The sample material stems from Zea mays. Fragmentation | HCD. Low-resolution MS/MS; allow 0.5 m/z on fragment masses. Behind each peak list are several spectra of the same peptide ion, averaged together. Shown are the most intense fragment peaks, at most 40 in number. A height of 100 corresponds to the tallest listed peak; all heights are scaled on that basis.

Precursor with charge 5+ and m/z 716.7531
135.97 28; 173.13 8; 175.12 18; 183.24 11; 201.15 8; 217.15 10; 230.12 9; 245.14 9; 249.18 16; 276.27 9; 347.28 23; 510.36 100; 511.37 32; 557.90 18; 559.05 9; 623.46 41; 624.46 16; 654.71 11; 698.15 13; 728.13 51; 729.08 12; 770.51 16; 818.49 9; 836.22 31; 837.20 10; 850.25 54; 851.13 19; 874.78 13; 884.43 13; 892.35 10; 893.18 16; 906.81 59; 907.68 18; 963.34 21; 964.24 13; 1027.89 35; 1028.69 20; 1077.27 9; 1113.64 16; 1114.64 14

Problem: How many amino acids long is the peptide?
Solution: 29 residues long.

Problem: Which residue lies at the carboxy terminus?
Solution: Arginine, symbol R.

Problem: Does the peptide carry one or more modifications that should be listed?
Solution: Yes, it bears oxidation on M11.

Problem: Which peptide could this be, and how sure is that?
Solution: LYILDHHDHYM(+15.99)PFLIEVNSLNDNFIYATR (confidence 99%)

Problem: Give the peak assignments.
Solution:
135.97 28 [none]; 173.13 8 [none]; 175.12 18 [y1]; 183.24 11 [none]; 201.15 8 [none]; 217.15 10 [none]; 230.12 9 [none]; 245.14 9 [none]; 249.18 16 [a2]; 276.27 9 [y2]; 347.28 23 [y3]; 510.36 100 [y4]; 511.37 32 [y4 13C]; 557.90 18 [none]; 559.05 9 [none]; 623.46 41 [y5]; 624.46 16 [y5 13C]; 654.71 11 [b10 2+]; 698.15 13 [none]; 728.13 51 [b11 2+]; 729.08 12 [none]; 770.51 16 [y6]; 818.49 9 [none]; 836.22 31 [none]; 837.20 10 [none]; 850.25 54 [b13 2+]; 851.13 19 [none]; 874.78 13 [none]; 884.43 13 [y7]; 892.35 10 [none]; 893.18 16 [none]; 906.81 59 [b14 2+]; 907.68 18 [none]; 963.34 21 [b15 2+]; 964.24 13 [none]; 1027.89 35 [b16 2+]; 1028.69 20 [none]; 1077.27 9 [b17 2+]; 1113.64 16 [y9]; 1114.64 14 [y9 13C]

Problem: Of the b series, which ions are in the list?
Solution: b10, b11, b13, b14, b15, b16 and b17.